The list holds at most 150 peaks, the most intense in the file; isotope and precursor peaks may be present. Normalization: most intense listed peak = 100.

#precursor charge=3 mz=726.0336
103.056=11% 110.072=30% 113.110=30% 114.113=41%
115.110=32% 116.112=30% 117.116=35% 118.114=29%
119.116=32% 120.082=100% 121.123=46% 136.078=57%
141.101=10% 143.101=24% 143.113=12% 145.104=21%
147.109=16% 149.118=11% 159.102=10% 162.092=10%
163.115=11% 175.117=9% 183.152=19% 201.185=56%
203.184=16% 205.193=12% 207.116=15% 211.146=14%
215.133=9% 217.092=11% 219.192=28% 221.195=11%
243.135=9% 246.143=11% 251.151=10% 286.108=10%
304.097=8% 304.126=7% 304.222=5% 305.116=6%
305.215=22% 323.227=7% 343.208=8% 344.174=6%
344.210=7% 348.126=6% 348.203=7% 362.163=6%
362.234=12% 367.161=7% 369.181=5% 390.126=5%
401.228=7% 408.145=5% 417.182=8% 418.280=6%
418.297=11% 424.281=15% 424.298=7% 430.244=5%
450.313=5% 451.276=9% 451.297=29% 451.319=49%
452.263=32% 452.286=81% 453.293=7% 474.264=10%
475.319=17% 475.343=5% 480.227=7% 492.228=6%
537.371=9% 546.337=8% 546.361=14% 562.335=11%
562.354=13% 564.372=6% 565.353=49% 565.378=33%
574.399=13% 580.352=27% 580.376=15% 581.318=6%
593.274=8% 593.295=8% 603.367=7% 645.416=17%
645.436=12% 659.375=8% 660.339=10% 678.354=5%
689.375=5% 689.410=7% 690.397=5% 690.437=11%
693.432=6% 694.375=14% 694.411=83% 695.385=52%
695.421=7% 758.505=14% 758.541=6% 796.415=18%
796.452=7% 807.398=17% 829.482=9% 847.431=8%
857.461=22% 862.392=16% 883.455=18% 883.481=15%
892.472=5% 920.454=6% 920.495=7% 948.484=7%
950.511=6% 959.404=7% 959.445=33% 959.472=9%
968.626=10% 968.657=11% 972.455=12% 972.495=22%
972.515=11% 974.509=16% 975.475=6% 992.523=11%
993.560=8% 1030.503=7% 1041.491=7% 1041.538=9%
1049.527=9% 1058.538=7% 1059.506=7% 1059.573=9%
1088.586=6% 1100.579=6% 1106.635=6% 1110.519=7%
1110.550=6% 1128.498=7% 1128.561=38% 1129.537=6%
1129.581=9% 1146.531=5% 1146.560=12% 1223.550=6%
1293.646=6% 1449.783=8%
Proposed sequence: [iTRAQ8plex]-FIEYDSSFSTDEK[iTRAQ8plex] [99%]
Modifications: an iTRAQ 8-plex tag on the N-terminus and an iTRAQ 8-plex tag on K13
Monoisotopic mass: 2175.0833 Da
Precursor mass error: -2.0 ppm
Matched intensity: 36%
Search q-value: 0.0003
Stretches of unproven order: S9-T10
Ion assignments:
113.11,tag reporter
114.11,tag reporter
115.11,tag reporter
116.11,tag reporter
117.12,tag reporter
118.11,tag reporter
119.12,tag reporter
136.08,Y immonium
348.20,y3(2+)
424.28,a1
451.32,y1
452.29,b1
453.29,b1 13C
537.37,a2
562.35,y2-H2O
565.35,b2
580.35,y2
678.35,y3-NH3
694.41,b3
695.39,y3
857.46,b4
883.46,y5
972.50,b5
1041.54,b6-H2O
1059.51,b6
1128.56,b7-H2O
1146.56,b7
1293.65,b8

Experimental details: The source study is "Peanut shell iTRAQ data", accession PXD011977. Derived from Arachis hypogaea. Recorded for this sample: run type: fraction series; material: shell; extract: high-pH reversed-phase peptide fraction; itraq channels: mixed treatment conditions. The protease here was trypsin. What were the spectra measured on? TripleTOF 5600.